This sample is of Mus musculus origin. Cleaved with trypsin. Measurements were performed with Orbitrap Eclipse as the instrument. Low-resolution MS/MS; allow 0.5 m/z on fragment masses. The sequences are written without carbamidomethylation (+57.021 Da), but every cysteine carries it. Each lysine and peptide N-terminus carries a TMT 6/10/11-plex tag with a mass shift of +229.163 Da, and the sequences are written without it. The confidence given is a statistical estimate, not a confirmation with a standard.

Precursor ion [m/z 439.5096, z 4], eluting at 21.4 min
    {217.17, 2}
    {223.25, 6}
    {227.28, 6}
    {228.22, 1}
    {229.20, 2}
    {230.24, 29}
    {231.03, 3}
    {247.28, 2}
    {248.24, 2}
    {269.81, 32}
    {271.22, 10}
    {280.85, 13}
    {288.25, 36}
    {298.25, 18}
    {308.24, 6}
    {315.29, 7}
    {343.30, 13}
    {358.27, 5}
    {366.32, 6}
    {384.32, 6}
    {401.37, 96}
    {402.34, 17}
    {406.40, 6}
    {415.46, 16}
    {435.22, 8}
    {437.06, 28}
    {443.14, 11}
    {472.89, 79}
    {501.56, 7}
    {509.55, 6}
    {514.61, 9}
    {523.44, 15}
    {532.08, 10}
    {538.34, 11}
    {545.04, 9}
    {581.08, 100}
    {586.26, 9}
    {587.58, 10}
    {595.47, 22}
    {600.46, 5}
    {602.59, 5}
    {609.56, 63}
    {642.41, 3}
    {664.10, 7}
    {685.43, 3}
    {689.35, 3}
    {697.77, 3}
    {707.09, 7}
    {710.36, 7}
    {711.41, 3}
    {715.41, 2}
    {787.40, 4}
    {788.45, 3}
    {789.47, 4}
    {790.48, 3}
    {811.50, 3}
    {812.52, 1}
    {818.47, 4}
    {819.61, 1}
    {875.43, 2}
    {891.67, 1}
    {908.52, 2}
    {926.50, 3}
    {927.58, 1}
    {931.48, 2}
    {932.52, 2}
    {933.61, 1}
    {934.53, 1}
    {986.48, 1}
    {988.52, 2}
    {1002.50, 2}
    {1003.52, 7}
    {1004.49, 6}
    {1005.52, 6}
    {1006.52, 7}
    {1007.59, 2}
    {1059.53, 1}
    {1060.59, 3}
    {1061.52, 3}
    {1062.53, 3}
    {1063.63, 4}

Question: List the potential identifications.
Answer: IEKDTDGHLIR
Chance of being right: 99%

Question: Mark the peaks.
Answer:
ion	m/z
y_4++	269.81
y_2-NH3 or y_7+++	271.22
y_2	288.25
y_5++	298.25
a_1	315.29
b_1	343.30
y_3-NH3	384.32
y_3	401.37
y_3 isotope	402.34
b_3++	415.46
b_4++	472.89
b_5-H2O++	514.61
b_5++	523.44
y_4	538.34
b_6++	581.08
y_5	595.47
b_7++	609.56
y_9++	642.41
y_10++	707.09
y_6	710.36
y_6 isotope	711.41
y_7	811.50
y_7 isotope	812.52
y_8	926.50
y_8 isotope	927.58

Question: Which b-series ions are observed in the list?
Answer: b1, b3, b4, b5, b6 and b7.

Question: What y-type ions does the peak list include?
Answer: y2, y3, y4, y5, y6, y7, y8, y9 and y10.